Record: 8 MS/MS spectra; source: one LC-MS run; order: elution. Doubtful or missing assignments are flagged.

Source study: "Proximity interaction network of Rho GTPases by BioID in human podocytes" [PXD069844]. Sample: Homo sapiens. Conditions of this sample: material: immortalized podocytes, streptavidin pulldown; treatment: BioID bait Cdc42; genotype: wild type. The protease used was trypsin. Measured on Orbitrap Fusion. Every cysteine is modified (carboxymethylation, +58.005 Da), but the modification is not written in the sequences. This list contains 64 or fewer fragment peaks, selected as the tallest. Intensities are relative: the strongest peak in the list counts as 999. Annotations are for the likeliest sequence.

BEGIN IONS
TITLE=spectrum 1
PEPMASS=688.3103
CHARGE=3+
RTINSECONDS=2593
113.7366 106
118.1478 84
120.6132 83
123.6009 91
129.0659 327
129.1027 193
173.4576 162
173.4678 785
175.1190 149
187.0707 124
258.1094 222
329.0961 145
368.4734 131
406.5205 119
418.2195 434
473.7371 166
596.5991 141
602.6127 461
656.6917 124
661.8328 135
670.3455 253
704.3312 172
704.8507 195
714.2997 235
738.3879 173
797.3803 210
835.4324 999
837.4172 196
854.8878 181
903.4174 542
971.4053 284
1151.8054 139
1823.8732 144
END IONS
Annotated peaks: 175.1190 [y1 +R], 738.3879 [y7], 835.4324 [y8 +P], 418.2195 [y8^2], 704.3312 [y13^2], 797.3803 [y15^2 +GE], 854.8878 [y16^2 +D], 903.4174 [y17^2 +P], 602.6127 [y17^3], 129.0659 [b2 +AG], 258.1094 [b3 +E], 971.4053 [b10], 473.7371 [y9-NH3^2], 187.0707 [int. GE]
Candidate: AGEPDGESLDEQPSSSSSKR
How sure: 90%
Elemental formula: C81H131N25O38
Monoisotopic mass: 2061.9087 Da
Backbone bonds with an ion: 9 of 19
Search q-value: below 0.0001
Measured neutral mass: 2061.909 Da

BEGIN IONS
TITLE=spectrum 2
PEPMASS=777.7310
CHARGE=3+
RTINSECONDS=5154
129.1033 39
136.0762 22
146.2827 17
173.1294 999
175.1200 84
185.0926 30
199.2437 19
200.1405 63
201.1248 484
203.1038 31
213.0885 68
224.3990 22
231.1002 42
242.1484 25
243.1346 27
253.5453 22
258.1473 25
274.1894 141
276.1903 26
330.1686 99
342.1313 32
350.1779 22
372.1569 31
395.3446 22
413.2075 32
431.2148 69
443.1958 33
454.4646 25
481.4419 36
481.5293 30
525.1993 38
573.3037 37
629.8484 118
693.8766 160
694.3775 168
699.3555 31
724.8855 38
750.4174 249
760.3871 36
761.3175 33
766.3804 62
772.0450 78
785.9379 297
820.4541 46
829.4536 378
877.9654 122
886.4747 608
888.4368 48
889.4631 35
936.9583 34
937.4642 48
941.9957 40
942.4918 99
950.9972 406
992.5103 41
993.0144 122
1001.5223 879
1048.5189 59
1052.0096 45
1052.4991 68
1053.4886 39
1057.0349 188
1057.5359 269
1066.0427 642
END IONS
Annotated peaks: 175.1200 [y1 +R], 274.1894 [y2 +V], 573.3037 [y9^2], 629.8484 [y10^2 +L], 693.8766 [y11^2 +Q], 750.4174 [y12^2 +L], 785.9379 [y13^2 +A], 829.4536 [y14^2 +S], 886.4747 [y15^2 +N], 950.9972 [y16^2 +E], 1001.5223 [y17^2 +T], 1066.0427 [y18^2 +E], 201.1248 [b2 +SL], 330.1686 [b3 +E], 431.2148 [b4 +T], 820.4541 [y14-H2O^2], 877.9654 [y15-NH3^2], 941.9957 [y16-H2O^2], 942.4918 [y16-NH3^2], 992.5103 [y17-H2O^2], 993.0144 [y17-NH3^2], 1057.0349 [y18-H2O^2], 1057.5359 [y18-NH3^2], 413.2075 [b4-H2O], 173.1294 [a2], 203.1038 [int. ET-CO], 213.0885 [int. ET-H2O], 231.1002 [int. ET], 243.1346 [int. LE], 694.3775 [y11^2 iso1]
Candidate: SLETENSALQLQVTEREEVR
How sure: 99%
Elemental formula: C96H163N29O38
Monoisotopic mass: 2330.1714 Da
Backbone bonds with an ion: 12 of 19
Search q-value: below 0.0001
Measured neutral mass: 2330.171 Da

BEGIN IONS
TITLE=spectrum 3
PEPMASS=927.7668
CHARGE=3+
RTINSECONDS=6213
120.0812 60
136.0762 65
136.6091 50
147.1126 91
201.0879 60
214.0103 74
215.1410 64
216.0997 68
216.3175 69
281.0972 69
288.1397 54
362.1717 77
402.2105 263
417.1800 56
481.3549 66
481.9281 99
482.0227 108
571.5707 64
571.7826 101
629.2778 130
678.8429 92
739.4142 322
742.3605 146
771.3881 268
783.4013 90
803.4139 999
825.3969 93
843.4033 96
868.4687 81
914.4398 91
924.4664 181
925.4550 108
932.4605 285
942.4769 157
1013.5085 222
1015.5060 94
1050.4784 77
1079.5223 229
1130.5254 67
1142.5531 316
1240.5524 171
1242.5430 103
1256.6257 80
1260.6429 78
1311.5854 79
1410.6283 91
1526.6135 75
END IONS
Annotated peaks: 147.1126 [y1 +K], 803.4139 [y7], 402.2105 [y7^2], 932.4605 [y8 +E], 1079.5223 [y9 +F], 1240.5524 [y10 +C], 1311.5854 [y11 +A], 629.2778 [b5], 742.3605 [b6 +L], 843.4033 [b7 +T], 942.4769 [b8 +V], 1013.5085 [b9 +A], 1142.5531 [b10 +E], 571.7826 [b10^2], 678.8429 [b12^2 +IT], 771.3881 [b14^2 +NA], 739.4142 [y7-CH4SO], 914.4398 [y8-H2O], 825.3969 [b7-H2O], 924.4664 [b8-H2O], 925.4550 [b8-NH3], 201.0879 [int. AE], 215.1410 [int. LT], 216.0997 [int. TN], 120.0812 [immonium F], 136.0762 [immonium Y]
Candidate: AYHEQLTVAEITNACFEPANQM(ox)VK
How sure: 99%
Elemental formula: C120H185N31O41S2
Monoisotopic mass: 2780.2786 Da
Backbone bonds with an ion: 13 of 23
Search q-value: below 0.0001
Measured neutral mass: 2780.279 Da

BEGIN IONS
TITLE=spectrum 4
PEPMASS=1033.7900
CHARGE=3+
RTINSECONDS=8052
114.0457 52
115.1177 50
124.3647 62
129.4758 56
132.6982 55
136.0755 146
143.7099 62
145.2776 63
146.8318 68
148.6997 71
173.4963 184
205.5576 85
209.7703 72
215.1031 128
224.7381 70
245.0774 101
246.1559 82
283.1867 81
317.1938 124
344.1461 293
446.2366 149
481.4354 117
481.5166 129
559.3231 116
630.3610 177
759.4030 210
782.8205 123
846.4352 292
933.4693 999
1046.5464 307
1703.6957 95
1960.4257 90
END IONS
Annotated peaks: 246.1559 [y2 +AR], 317.1938 [y3 +A], 446.2366 [y4 +E], 559.3231 [y5 +L], 630.3610 [y6 +A], 759.4030 [y7 +E], 846.4352 [y8 +S], 933.4693 [y9 +S], 1046.5464 [y10 +L], 215.1031 [b2 +VD], 344.1461 [b3 +E], 245.0774 [int. DE], 136.0755 [immonium Y]
Candidate: VDEFPLCGHM(ox)VSDEYEQLSSEALEAAR
How sure: 90%
Elemental formula: C131H199N33O50S2
Monoisotopic mass: 3098.3485 Da
Backbone bonds with an ion: 11 of 26
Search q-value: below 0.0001
Measured neutral mass: 3098.348 Da

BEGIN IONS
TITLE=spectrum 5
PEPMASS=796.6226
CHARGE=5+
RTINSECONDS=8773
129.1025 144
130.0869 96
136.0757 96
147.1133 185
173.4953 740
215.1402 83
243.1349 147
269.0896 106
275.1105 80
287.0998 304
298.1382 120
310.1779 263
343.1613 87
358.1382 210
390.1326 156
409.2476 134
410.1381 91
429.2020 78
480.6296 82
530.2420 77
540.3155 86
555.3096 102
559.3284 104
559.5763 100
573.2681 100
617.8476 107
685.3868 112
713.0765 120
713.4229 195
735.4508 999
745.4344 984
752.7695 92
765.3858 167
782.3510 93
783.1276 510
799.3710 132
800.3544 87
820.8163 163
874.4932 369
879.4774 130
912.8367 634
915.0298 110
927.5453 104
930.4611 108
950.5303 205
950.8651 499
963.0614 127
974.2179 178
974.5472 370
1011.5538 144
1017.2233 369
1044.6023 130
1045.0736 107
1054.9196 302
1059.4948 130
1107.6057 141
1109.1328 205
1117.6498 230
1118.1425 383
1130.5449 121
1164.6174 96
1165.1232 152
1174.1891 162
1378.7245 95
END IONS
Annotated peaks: 147.1133 [y1 +K], 310.1779 [y2 +Y], 409.2476 [y3 +V], 735.4508 [y12^2], 713.0765 [y18^3], 1117.6498 [y19^2 +P], 745.4344 [y19^3], 1174.1891 [y20^2 +L], 783.1276 [y20^3], 820.8163 [y21^3 +I], 874.4932 [y22^3 +C], 912.8367 [y23^3 +D], 950.5303 [y24^3 +L], 974.2179 [y25^3 +A], 1017.2233 [y26^3 +E], 1054.9196 [y27^3 +L], 287.0998 [b3 +DGN], 358.1382 [b4 +A], 930.4611 [b10], 1059.4948 [b11 +E], 1130.5449 [b12 +A], 129.1025 [y1-H2O], 130.0869 [y1-NH3], 1109.1328 [y19-NH3^2], 269.0896 [b3-H2O], 799.3710 [b9-H2O], 800.3544 [b9-NH3], 215.1402 [int. TL], 243.1349 [int. LE], 275.1105 [int. CI], 343.1613 [int. QDV], 390.1326 [int. LDC], 429.2020 [int. EALD], 136.0757 [immonium Y], 950.8651 [y24^3 iso1], 974.5472 [y25^3 iso1], 1118.1425 [y19^2 iso1]
Candidate: DGNASGTTLLEALDCILPPTRPTDKPLRLPLQDVYK
How sure: 90%
Elemental formula: C175H288N46O57S
Monoisotopic mass: 3978.0772 Da
Backbone bonds with an ion: 16 of 35
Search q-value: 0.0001
Measured neutral mass: 3978.077 Da

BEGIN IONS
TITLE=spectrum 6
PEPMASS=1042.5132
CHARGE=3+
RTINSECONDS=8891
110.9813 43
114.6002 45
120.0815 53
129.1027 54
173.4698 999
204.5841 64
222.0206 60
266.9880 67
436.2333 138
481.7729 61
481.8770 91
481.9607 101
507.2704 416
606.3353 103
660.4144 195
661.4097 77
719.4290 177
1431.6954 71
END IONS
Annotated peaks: 436.2333 [y4], 507.2704 [y5 +A], 606.3353 [y6 +V], 719.4290 [y7 +L], 660.4144 [b6], 1431.6954 [b13], 120.0815 [immonium F]
Candidate: KITAFVPNDGCLNFIEENDEVLVAGFGR
How sure: 60%
Measured neutral mass: 3124.518 Da

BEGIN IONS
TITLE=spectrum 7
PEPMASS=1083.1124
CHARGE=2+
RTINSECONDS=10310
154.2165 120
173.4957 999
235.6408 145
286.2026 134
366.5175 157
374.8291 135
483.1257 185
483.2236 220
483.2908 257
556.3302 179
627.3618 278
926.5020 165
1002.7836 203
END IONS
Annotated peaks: 556.3302 [y5], 627.3618 [y6 +A], 926.5020 [y9 +DAI]
Candidate: SISTSLPVLDLIDAIAPNAVR
How sure: 60%
Measured neutral mass: 2164.210 Da

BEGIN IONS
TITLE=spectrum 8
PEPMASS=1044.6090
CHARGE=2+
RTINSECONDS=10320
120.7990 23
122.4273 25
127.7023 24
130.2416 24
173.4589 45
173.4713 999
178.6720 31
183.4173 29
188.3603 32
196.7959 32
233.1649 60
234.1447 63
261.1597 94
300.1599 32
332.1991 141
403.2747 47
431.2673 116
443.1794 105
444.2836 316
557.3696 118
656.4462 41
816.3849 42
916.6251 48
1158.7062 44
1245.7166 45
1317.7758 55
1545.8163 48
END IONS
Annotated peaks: 234.1447 [y2 +SK], 444.2836 [y4 +PL], 557.3696 [y5 +L], 656.4462 [y6 +V], 1158.7062 [y12], 1245.7166 [y13 +S], 261.1597 [b2 +FL], 332.1991 [b3 +A], 431.2673 [b4 +V], 233.1649 [a2], 403.2747 [a4]
Candidate: FLAVIVEASGGGAFLVLPLSK
How sure: 90%
Elemental formula: C100H162N22O26
Monoisotopic mass: 2087.2031 Da
Backbone bonds with an ion: 9 of 20
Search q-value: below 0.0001
Measured neutral mass: 2087.203 Da